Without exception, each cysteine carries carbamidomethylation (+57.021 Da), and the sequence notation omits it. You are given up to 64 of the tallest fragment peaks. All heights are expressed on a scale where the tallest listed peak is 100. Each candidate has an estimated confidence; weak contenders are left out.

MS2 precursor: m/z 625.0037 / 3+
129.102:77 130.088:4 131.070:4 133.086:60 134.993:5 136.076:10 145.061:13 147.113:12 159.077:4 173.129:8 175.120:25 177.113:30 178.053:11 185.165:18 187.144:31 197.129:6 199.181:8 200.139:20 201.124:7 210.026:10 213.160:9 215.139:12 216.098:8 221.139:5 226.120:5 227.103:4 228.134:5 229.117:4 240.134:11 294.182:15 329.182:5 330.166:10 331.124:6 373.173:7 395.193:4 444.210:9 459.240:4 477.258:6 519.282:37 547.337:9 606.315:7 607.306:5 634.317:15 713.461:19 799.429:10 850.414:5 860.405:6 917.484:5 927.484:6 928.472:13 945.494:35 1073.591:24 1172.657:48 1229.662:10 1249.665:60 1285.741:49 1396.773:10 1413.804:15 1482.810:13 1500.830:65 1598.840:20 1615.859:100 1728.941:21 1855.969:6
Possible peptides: {"(carb)-TIDSQIVKPTIDGMRR": "85%"}
Molecular formula: C78H137N25O26S
Calculated mass: 1871.9887 Da
Mass error: +0.3 ppm
Intensity explained: 58%
Bonds covered: 10 of 15
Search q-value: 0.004
Protein: Bifunctional purine biosynthetic protein ADE5,7 (ADE57, P07244)
Ions assigned: b1 at 145.06 | y1 at 175.12 | int. IV-CO at 185.17 | int. TI-CO at 187.14 | int. TI-H2O at 197.13 | int. ID-CO at 201.12 | int. IV at 213.16 | int. TI at 215.14 | int. SQ at 216.10 | int. ID at 229.12 | b2-H2O at 240.13 | int. SQI at 329.18 | int. TID at 330.17 | int. DSQ at 331.12 | b3 at 373.17 | int. IDSQ at 444.21 | y4 at 519.28 | y14-H2O++ at 799.43 | y8-H2O at 927.48 | y8-NH3 at 928.47 | y8 at 945.49 | y9 at 1073.59 | y10 at 1172.66 | y11 at 1285.74 | y12-NH3 at 1396.77 | y12 at 1413.80 | y13-H2O at 1482.81 | y13 at 1500.83 | y14-NH3 at 1598.84 | y14 at 1615.86 | y15 at 1728.94

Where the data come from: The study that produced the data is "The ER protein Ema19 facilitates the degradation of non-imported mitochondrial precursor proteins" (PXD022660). Organisms in this study: Chlamydomonas reinhardtii and Saccharomyces cerevisiae. Experimental condition: material: cell lysate; medium: full medium with 2% glucose; extract: GFP-Trap co-immunoprecipitation, on-bead tryptic digest. Peptides were produced with trypsin as the protease. MS instrument: Q Exactive HF. The software merged each recognised isotope cluster into one peak at charge 1.